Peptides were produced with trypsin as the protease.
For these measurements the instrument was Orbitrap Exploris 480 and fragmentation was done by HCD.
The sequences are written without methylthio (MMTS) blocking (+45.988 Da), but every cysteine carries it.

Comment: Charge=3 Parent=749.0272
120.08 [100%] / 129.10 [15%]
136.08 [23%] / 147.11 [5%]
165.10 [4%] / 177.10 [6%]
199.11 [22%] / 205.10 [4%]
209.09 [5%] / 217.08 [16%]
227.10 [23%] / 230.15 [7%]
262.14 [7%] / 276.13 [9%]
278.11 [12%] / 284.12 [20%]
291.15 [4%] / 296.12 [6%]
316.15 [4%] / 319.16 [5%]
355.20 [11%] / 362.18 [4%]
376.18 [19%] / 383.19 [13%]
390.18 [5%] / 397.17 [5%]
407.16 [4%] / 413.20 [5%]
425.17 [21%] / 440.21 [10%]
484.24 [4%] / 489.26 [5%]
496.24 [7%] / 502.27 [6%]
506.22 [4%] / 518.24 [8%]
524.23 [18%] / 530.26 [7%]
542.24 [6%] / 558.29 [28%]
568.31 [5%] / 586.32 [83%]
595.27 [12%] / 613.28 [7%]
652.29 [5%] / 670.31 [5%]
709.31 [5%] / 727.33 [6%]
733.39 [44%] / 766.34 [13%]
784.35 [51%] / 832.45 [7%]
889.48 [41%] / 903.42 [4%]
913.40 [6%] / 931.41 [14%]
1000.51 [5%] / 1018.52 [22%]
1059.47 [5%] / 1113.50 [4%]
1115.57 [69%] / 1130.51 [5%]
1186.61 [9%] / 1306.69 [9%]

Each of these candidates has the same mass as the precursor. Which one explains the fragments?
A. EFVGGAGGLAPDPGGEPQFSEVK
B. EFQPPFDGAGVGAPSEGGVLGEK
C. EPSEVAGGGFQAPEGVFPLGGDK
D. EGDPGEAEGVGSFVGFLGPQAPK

EPSEVAGGGFQAPEGVFPLGGDK, candidate C.

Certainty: almost certain
Ions assigned:
| m/z | ion |
|---|---|
| 120.08 | imm. F |
| 129.10 | y1-H2O |
| 147.11 | y1 |
| 177.10 | internal GF-CO |
| 199.11 | a2 |
| 205.10 | internal GF |
| 209.09 | b2-H2O |
| 217.08 | internal SE |
| 227.10 | b2 |
| 262.14 | y2 |
| 276.13 | internal FQ |
| 284.12 | internal PEG |
| 296.12 | b3-H2O |
| 316.15 | internal SEV |
| 319.16 | y3 |
| 376.18 | y4 |
| 383.19 | internal PEGV |
| 390.18 | internal GGFQ |
| 413.20 | internal PSEV |
| 425.17 | b4-H2O |
| 440.21 | internal PLGGD |
| 484.24 | internal PSEVA |
| 489.26 | y5 |
| 524.23 | b5-H2O |
| 530.26 | internal PEGVF |
| 542.24 | b5 |
| 558.29 | y11++ |
| 568.31 | y6-H2O |
| 586.32 | y6 |
| 595.27 | b6-H2O |
| 613.28 | b6 |
| 652.29 | b7-H2O |
| 670.31 | b7 |
| 709.31 | b8-H2O |
| 727.33 | b8 |
| 733.39 | y7 |
| 766.34 | b9-H2O |
| 784.35 | b9 |
| 832.45 | y8 |
| 889.48 | y9 |
| 903.42 | a10 |
| 913.40 | b10-H2O |
| 931.41 | b10 |
| 1000.51 | y10-H2O |
| 1018.52 | y10 |
| 1059.47 | b11 |
| 1115.57 | y11 |
| 1130.51 | b12 |
| 1186.61 | y12 |